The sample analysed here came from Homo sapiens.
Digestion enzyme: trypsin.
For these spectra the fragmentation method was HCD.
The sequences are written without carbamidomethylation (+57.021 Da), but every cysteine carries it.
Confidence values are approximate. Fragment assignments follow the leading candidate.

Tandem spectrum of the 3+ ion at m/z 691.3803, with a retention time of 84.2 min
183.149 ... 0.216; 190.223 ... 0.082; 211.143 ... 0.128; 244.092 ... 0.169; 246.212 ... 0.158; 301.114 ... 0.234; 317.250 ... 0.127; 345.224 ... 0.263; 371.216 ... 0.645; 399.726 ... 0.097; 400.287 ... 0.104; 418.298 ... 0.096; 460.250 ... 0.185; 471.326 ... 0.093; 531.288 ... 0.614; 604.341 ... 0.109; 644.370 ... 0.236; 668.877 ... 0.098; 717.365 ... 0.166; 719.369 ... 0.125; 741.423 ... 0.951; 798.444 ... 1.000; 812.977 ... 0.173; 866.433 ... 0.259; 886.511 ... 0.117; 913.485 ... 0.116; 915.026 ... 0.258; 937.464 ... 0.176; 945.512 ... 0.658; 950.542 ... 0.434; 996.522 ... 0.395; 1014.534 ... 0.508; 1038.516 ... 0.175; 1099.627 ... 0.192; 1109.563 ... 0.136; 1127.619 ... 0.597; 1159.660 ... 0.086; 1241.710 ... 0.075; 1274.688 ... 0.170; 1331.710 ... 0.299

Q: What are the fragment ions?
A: 345.22 is y3 | 460.25 is y4 | 531.29 is y5 | 644.37 is y6 | 741.42 is y7 | 371.22 is y7^2 | 798.44 is y8 | 399.73 is y8^2 | 945.51 is y9 | 812.98 is y15^2 | 886.51 is y16^2 | 915.03 is y17^2 | 950.54 is y18^2 | 244.09 is b2 | 301.11 is b3 | 717.37 is b6 | 913.49 is b8 | 1014.53 is b9 | 1127.62 is b10 | 1274.69 is b11 | 1331.71 is b12 | 996.52 is b9-H2O | 1099.63 is a10 | 183.15 is internal PI-CO | 211.14 is internal PI

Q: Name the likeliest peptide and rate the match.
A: [+43.0058]-EAGFLRPVTIFGPIADVAR
How sure: secure

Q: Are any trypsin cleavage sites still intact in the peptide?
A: The peptide contains none.

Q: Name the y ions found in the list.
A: y3, y4, y5, y6, y7, y8, y9, y15, y16, y17 and y18.

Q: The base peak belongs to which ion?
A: Identity of m/z 798.444: y8 - the last 8 residues (GPIADVAR), charge 1+.